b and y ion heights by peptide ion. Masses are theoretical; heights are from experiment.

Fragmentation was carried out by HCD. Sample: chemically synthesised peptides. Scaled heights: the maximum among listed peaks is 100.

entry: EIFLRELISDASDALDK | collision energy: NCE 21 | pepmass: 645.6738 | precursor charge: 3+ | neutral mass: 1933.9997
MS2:
147.113,2 = y1+;
243.134,20 = b2+;
262.140,6 = y2+;
324.664,1 = y6++;
360.182,3 = y7++;
375.224,2 = y3+;
390.202,2 = b3+;
394.719,2 = b6++;
417.696,5 = y8++;
446.261,4 = y4+;
451.261,19 = b7++;
461.212,42 = y9++;
507.803,26 = b8++;
517.754,16 = y10++;
551.319,7 = b9++;
561.288,11 = y5+;
574.296,1 = y11++;
608.832,10 = b10++;
644.351,7 = b11++;
648.320,40 = y6+;
659.388,2 = b5+;
687.867,2 = b12++;
716.868,10 = y13++;
719.357,28 = y7+;
773.410,13 = y14++;
780.899,1 = b14++;
788.430,4 = b6+;
834.384,33 = y8+;
837.441,1 = b15++;
846.944,69 = y15++;
901.514,25 = b7+;
921.416,100 = y9+;
1014.598,14 = b8+;
1034.500,16 = y10+;
1101.630,1 = b9+;
1216.657,1 = b10+
//

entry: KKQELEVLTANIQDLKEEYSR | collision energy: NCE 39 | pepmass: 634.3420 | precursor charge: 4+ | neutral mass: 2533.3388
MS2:
129.102,94 = b2++;
175.119,69 = y1+;
257.197,14 = b2+;
262.151,24 = y2+;
314.195,4 = b5++;
378.716,8 = b6++;
385.256,10 = b3+;
406.201,14 = y6++;
425.214,45 = y3+;
428.250,12 = b7++;
462.743,10 = y7++;
499.287,6 = b13+++;
514.298,16 = b4+;
520.256,6 = y8++;
554.257,55 = y4+;
584.286,22 = y9++;
627.382,18 = b5+;
640.828,27 = y10++;
683.299,100 = y5+;
697.849,24 = y11++;
733.368,29 = y12++;
756.425,43 = b6+;
783.892,24 = y13++;
811.394,63 = y6+;
840.434,8 = y14++;
855.493,33 = b7+;
924.479,61 = y7+;
1039.505,63 = y8+;
1167.564,63 = y9+;
1280.648,12 = y10+
//

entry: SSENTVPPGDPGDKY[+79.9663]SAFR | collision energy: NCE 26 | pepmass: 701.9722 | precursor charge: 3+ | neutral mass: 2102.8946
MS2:
175.119,2 = y1+;
418.157,1 = b4+;
519.205,4 = b5+;
560.745,11 = y9++;
618.273,4 = b6+;
646.769,2 = y11++;
743.822,100 = y13++;
793.356,8 = y14++;
843.880,2 = y15++;
851.381,1 = y6+;
900.901,2 = y16++;
1120.482,8 = y9+
//

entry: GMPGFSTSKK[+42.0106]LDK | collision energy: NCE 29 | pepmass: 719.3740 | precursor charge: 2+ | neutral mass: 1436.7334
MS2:
147.113,2 = y1+;
189.069,2 = b2+;
262.140,2 = y2+;
375.224,1 = y3+;
490.212,1 = b5+;
545.329,1 = y4+;
548.306,4 = y9++;
576.817,3 = y10++;
625.343,100 = y11++;
690.863,1 = y12++;
760.456,3 = y6+;
861.504,4 = y7+;
948.536,5 = y8+;
1095.604,2 = y9+;
1152.626,4 = y10+;
1249.679,8 = y11+
//

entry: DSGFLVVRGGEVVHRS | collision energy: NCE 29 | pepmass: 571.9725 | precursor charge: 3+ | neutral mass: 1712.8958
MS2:
106.050,6 = y1+;
200.109,1 = y3++;
203.066,13 = b2+;
260.088,7 = b3+;
299.177,2 = y5++;
399.210,3 = y3+;
407.156,11 = b4+;
498.278,6 = y4+;
498.770,6 = y9++;
520.240,6 = b5+;
548.305,32 = y10++;
597.347,2 = y5+;
597.839,69 = y11++;
619.309,2 = b6+;
654.381,100 = y12++;
726.389,2 = y6+;
727.915,20 = y13++;
756.426,58 = y14++;
799.942,2 = y15++;
804.934,3 = b15++;
840.432,4 = y8+
//

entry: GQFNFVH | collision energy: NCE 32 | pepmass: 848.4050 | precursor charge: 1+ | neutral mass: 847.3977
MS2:
156.077,100 = y1+;
186.087,45 = b2+;
255.145,47 = y2+;
333.156,18 = b3+;
402.214,15 = y3+;
447.199,23 = b4+;
516.257,15 = y4+;
594.267,43 = b5+;
663.325,11 = y5+;
693.336,8 = b6+
//

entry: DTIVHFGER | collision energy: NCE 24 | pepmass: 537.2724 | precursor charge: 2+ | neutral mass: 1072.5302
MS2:
175.119,8 = y1+;
217.082,18 = b2+;
304.162,1 = y2+;
323.159,30 = y5++;
330.166,42 = b3+;
361.183,16 = y3+;
372.693,38 = y6++;
429.234,61 = b4+;
479.759,29 = y8++;
508.251,40 = y4+;
566.293,16 = b5+;
645.310,100 = y5+;
713.362,8 = b6+;
744.379,63 = y6+;
770.383,1 = b7+;
857.463,13 = y7+;
899.426,5 = b8+
//

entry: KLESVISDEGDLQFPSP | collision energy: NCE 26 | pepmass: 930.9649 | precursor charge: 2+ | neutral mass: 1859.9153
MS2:
116.071,13 = y1+;
203.103,10 = y2+;
300.155,100 = y3+;
371.229,3 = b3+;
447.224,33 = y4+;
458.261,1 = b4+;
557.329,9 = b5+;
575.282,2 = y5+;
587.285,5 = b11++;
643.827,4 = b12++;
670.413,16 = b6+;
707.857,7 = b13++;
757.445,3 = b7+;
781.391,10 = b14++;
829.917,2 = b15++;
872.472,5 = b8+;
873.433,4 = b16++;
989.457,1 = y9+;
1001.515,5 = b9+;
1058.536,2 = b10+;
1173.563,9 = b11+;
1191.516,2 = y11+;
1286.647,6 = b12+;
1414.706,14 = b13+;
1561.774,12 = b14+
//

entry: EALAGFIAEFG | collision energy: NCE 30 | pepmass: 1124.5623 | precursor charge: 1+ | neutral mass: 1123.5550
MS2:
201.087,27 = b2+;
223.108,10 = y2+;
314.171,46 = b3+;
385.208,15 = b4+;
423.187,4 = y4+;
442.230,22 = b5+;
536.271,2 = y5+;
589.298,100 = b6+;
702.382,28 = b7+;
773.419,15 = b8+;
902.462,8 = b9+
//

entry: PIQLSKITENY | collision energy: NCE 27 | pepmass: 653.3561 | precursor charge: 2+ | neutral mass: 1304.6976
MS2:
182.081,31 = y1+;
211.144,76 = b2+;
296.124,38 = y2+;
339.203,100 = b3+;
425.167,5 = y3+;
441.276,3 = b8++;
452.287,24 = b4+;
505.798,8 = b9++;
526.214,8 = y4+;
548.288,7 = y9++;
562.819,17 = b10++;
639.298,5 = y5+;
667.414,12 = b6+;
767.393,16 = y6+;
780.498,20 = b7+;
854.425,55 = y7+;
881.545,14 = b8+;
967.509,68 = y8+;
1010.588,26 = b9+;
1095.568,82 = y9+;
1124.631,6 = b10+;
1208.652,15 = y10+
//

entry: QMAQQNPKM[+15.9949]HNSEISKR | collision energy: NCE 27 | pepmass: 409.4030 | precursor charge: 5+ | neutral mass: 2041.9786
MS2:
175.119,25 = y1+;
195.627,8 = y3++;
252.169,26 = y4++;
303.214,20 = y2+;
324.174,6 = y8+++;
360.206,22 = y6++;
390.246,64 = y3+;
417.227,24 = y7++;
448.235,100 = y11+++;
459.202,9 = b4+;
485.757,20 = y8++;
486.249,33 = y12+++;
503.330,39 = y4+;
528.935,22 = y13+++;
559.275,20 = y9++;
571.621,15 = y14+++;
595.300,10 = y15+++;
623.322,8 = y10++;
632.373,24 = y5+;
671.848,44 = y11++;
719.405,35 = y6+;
833.448,13 = y7+
//

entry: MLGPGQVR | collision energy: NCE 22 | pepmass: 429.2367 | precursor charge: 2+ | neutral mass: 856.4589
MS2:
175.119,2 = y1+;
245.132,29 = b2+;
274.187,2 = y2+;
278.664,10 = y5++;
302.153,8 = b3+;
307.174,21 = y6++;
363.716,8 = y7++;
459.267,3 = y4+;
556.320,16 = y5+;
613.342,100 = y6+;
726.426,13 = y7+
//

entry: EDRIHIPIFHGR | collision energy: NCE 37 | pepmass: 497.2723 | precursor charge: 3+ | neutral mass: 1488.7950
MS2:
175.119,25 = y1+;
185.103,2 = y3++;
232.140,12 = y2+;
258.638,5 = y4++;
315.180,2 = y5++;
326.164,20 = b5++;
363.706,17 = y6++;
369.199,17 = y3+;
382.706,5 = b6++;
401.178,19 = b3+;
431.233,2 = b7++;
514.262,17 = b4+;
516.268,79 = y4+;
629.352,35 = y5+;
651.321,99 = b5+;
726.405,100 = y6+;
764.405,17 = b6+
//

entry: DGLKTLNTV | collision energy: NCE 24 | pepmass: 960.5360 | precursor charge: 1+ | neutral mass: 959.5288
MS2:
286.140,9 = b3+;
414.235,25 = b4+;
515.282,47 = b5+;
547.309,11 = y5+;
628.366,100 = b6+;
675.404,30 = y6+;
742.409,66 = b7+;
788.488,11 = y7+;
843.457,81 = b8+;
845.509,73 = y8+
//